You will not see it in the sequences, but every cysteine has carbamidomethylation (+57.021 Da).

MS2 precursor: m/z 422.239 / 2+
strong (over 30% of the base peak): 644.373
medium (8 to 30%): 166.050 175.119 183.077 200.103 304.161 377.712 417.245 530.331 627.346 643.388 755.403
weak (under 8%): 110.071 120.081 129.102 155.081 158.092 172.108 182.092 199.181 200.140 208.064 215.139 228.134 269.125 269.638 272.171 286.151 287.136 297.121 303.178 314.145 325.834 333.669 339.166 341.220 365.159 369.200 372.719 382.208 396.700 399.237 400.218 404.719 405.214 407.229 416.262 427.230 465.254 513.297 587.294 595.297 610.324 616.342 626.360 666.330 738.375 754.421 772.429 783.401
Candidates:
  AQNLLQ[Deamidated]R (99%)
Mods: deamidation on Q6; Molecular formula: C35H62N12O12; Monoisotopic mass: 842.4610 Da; Protein match: Cilia- and flagella-associated protein 45 (CFAP45, Q9UL16)
Assigned peaks:
  158.09 y1-17
  172.11 a2
  175.12 y1
  182.09 b2-18
  183.08 b2-17
  200.10 b2
  200.14 int NL-28
  228.13 int NL
  286.15 a3
  287.14 y2-17
  297.12 b3-17
  304.16 y2
  314.15 b3
  341.22 int NLL
  399.24 y3-18
  400.22 y3-17
  417.25 y3
  427.23 b4
  530.33 y4
  627.35 y5-17
  644.37 y5
  755.40 y6-17
  772.43 y6

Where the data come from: Biological source: Homo sapiens. Proteolysis: trypsin. The fragmentation method was HCD.